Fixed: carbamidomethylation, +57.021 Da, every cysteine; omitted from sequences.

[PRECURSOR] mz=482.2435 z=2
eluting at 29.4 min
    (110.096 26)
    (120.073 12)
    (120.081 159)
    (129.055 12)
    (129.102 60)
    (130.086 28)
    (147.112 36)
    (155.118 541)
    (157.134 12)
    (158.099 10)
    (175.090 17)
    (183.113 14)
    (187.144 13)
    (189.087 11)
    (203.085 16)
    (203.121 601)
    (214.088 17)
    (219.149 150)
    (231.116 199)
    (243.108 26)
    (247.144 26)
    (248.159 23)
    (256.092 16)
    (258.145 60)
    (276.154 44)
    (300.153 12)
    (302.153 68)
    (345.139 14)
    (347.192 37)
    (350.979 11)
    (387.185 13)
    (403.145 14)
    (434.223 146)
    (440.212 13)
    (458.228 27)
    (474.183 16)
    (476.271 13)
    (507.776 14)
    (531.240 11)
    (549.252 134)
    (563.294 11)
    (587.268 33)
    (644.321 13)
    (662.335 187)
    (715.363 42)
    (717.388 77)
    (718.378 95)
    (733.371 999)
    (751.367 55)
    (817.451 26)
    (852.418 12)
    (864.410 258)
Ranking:
1. VMALN[Deamidated]SAEK (confidence 99%)
Formula: C40H70N10O15S | Explained intensity: 67% | Cleavages seen: 8 of 8 | Source protein: TBC1 domain family member 7 (TBC1D7, Q9P0N9) | Location: 250-258 | Species: Homo sapiens | Observed mass: 962.472 Da | Residues whose order the peaks leave open: none
Ion assignments:
    (110.096 26) "?"
    (120.073 12) "?"
    (120.081 159) "?"
    (129.055 12) "?"
    (129.102 60) "y1-H2O"
    (130.086 28) "y1-NH3"
    (147.112 36) "y1"
    (155.118 541) "?"
    (157.134 12) "?"
    (158.099 10) "?"
    (175.090 17) "int(MA-CO)"
    (183.113 14) "?"
    (187.144 13) "?"
    (189.087 11) "?"
    (203.085 16) "int(MA)"
    (203.121 601) "a2"
    (214.088 17) "?"
    (219.149 150) "?"
    (231.116 199) "b2"
    (243.108 26) "?"
    (247.144 26) "?"
    (248.159 23) "?"
    (256.092 16) "?"
    (258.145 60) "y2-H2O"
    (276.154 44) "y2"
    (300.153 12) "int(ALN[Deamidated])"
    (302.153 68) "b3"
    (345.139 14) "?"
    (347.192 37) "y3"
    (350.979 11) "?"
    (387.185 13) "int(ALN[Deamidated]S)"
    (403.145 14) "int(N[Deamidated]SAE)"
    (434.223 146) "y4"
    (440.212 13) "?"
    (458.228 27) "?"
    (474.183 16) "?"
    (476.271 13) "?"
    (507.776 14) "?"
    (531.240 11) "y5-H2O"
    (549.252 134) "y5"
    (563.294 11) "?"
    (587.268 33) "?"
    (644.321 13) "y6-H2O"
    (662.335 187) "y6"
    (715.363 42) "y7-H2O"
    (717.388 77) "?"
    (718.378 95) "?"
    (733.371 999) "y7"
    (751.367 55) "?"
    (817.451 26) "?"
    (852.418 12) "?"
    (864.410 258) "y8"

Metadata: Sample origin: Homo sapiens. The protease here was trypsin. Dissociation method: HCD.